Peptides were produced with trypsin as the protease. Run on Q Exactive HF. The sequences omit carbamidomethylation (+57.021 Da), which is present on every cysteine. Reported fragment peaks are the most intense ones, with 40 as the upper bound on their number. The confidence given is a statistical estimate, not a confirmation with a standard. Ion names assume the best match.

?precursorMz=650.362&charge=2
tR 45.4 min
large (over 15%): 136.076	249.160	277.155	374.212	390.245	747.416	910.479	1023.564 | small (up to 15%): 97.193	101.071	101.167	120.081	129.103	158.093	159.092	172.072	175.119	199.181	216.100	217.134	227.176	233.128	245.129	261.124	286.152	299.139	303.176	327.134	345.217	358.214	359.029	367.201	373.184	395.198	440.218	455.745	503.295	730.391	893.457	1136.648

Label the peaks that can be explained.
y1+ +R: 175.12
y2+ +Q: 303.18
y4+ +IS: 503.30
y6+ +PF: 747.42
y6++: 374.21
y7+ +Y: 910.48
y7++: 455.75
y8+ +L: 1023.56
y9+ +L: 1136.65
b2+ +YL: 277.16
y1-NH3+: 158.09
y2-NH3+: 286.15
y3-NH3+: 373.18
y6-NH3+: 730.39
y7-NH3+: 893.46
a2+: 249.16
LL-CO internal: 199.18
SQ internal: 216.10
PF-CO internal: 217.13
LL internal: 227.18
YP-CO internal: 233.13
PF internal: 245.13
YP internal: 261.12
PFI internal: 358.21
immonium Q: 101.07
immonium F: 120.08
immonium Y: 136.08

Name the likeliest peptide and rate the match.
YLLYPFISQR
Posterior probability: 0.99

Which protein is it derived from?
Vitellogenin A (VgA, A0A1L5LBJ0, Locusta migratoria), residues 918 to 927.